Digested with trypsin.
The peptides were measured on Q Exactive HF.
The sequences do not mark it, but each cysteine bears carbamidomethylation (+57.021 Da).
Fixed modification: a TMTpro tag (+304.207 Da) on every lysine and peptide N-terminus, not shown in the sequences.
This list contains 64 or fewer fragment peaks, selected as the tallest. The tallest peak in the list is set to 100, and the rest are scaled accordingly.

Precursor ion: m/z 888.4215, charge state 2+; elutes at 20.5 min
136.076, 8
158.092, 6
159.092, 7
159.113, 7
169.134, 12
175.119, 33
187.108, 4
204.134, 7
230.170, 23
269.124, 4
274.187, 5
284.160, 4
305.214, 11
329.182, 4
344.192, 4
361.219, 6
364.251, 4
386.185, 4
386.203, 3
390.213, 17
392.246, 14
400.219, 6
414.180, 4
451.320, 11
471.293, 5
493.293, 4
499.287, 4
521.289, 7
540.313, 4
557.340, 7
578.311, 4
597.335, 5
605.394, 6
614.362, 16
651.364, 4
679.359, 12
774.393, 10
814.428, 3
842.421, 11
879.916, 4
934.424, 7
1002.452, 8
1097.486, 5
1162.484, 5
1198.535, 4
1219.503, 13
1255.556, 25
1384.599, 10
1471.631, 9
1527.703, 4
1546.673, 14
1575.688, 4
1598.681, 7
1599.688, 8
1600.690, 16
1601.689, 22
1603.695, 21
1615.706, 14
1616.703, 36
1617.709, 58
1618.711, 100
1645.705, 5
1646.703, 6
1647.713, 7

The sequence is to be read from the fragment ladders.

The uncharged mass of the precursor at m/z 888.4215 (2+) is 1774.828 Da.

y ladder (C-terminus first), start = water + proton (19.018):
y1 175.119: +156.101 = R
y2 274.187: +99.068 = V
y3 361.219: +87.032 = S
y5 557.340: +196.121 = possibly P + V
y6 614.362: +57.022 = G
y7 774.393: +160.031 = C(+57.02)
y8 934.424: +160.031 = C(+57.02)
y9 1097.486: +163.062 = Y
y10 1198.535: +101.049 = T
y11 1255.556: +57.021 = G
y12 1384.599: +129.043 = E
Last y -> MH+ (whole peptide): 391.24 = S with the terminal +304.21

b-ion ladder, read starting at the N-terminus, from a single proton (1.007):
b1 392.246: +391.239 = S with the terminal +304.21
b2 521.289: +129.043 = E
b3 578.311: +57.022 = G
b4 679.359: +101.048 = T
b5 842.421: +163.062 = Y
b6 1002.452: +160.031 = C(+57.02)
b7 1162.484: +160.032 = C(+57.02)
b8 1219.503: +57.019 = G

These singly charged ions give only part of the sequence: SEGTYCCG[196.121 Da]SVR.

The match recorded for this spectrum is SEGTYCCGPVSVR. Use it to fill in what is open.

196.121: PV, 196.121 by calculation
Whole peptide: calculated 1774.830 Da, measured 1774.828.

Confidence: near certain, 99%
Explained peaks: Imm-Y at 136.076 | y1-NH3+ at 158.092 | y1+ at 175.119 | y2+ at 274.187 | int. PVS at 284.160 | whole tag at 305.214 | y3-NH3+ at 344.192 | y3+ at 361.219 | a1+ at 364.251 | b1+ at 392.246 | int. CGPV at 414.180 | a2+ at 493.293 | b2+ at 521.289 | y5-NH3+ at 540.313 | y5+ at 557.340 | b3+ at 578.311 | y6-NH3+ at 597.335 | y6+ at 614.362 | a4+ at 651.364 | b4+ at 679.359 | y7+ at 774.393 | a5+ at 814.428 | b5+ at 842.421 | precursor-NH3++ at 879.916 | y8+ at 934.424 | b6+ at 1002.452 | y9+ at 1097.486 | b7+ at 1162.484 | y10+ at 1198.535 | b8+ at 1219.503 | y11+ at 1255.556 | y12+ at 1384.599